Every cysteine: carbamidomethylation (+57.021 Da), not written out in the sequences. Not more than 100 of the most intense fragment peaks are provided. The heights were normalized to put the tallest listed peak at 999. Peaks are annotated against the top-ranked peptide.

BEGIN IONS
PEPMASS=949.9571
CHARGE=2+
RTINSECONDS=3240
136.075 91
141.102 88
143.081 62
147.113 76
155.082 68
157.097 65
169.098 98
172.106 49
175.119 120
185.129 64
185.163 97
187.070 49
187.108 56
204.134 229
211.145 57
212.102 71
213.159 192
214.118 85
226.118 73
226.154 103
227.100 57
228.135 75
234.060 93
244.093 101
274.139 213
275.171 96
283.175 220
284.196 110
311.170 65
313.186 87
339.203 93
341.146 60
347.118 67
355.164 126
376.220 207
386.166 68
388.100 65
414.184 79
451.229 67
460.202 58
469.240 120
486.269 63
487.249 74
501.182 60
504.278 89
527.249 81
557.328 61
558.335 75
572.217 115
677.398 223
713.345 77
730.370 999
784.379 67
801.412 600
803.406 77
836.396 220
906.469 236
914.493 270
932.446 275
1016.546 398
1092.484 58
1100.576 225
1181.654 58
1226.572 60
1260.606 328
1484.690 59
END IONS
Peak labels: 141.102 (internal AP-CO) | 143.081 (b1) | 147.113 (y1) | 155.082 (internal GP) | 157.097 (internal GV) | 169.098 (internal AP) | 172.106 (a2) | 185.129 (internal LA) | 187.070 (internal GE) | 187.108 (y2-NH3) | 204.134 (y2) | 212.102 (internal GPG) | 227.100 (internal PE) | 244.093 (internal GEG) | 275.171 (y3) | 311.170 (internal GPGV) | 341.146 (internal GEGP) | 347.118 (internal CW) | 355.164 (internal PEQ) | 376.220 (y4) | 386.166 (b4) | 460.202 (internal CWL) | 486.269 (y5-H2O) | 487.249 (y5-NH3) | 504.278 (y5) | 527.249 (internal PEQTA) | 713.345 (y7-NH3) | 730.370 (y7) | 784.379 (y8-NH3) | 801.412 (y8) | 914.493 (y9) | 1100.576 (y10) | 1260.606 (y11)
First choice: (+43.01)-VGEGPGVCWLAPEQTAGK 99%
Modifications: carbamylation on the N-terminus
Formula: C82H127N23O27S
Calculated monoisotopic mass: 1897.8992 Da
Error: +0.2 ppm
Matched intensity: 54%
Bond coverage: 12 of 17
Taxon: Homo sapiens
Measured neutral mass: 1897.900 Da

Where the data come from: Species sampled: Homo sapiens. Experimental condition: material: lung tissue; clinical group: lung squamous cell carcinoma tumor; method: label-free LC-MS/MS, Q Exactive, basic reversed-phase fractionation; fraction: bRPLC fraction 06. enzyme=trypsin. Fragmentation = HCD.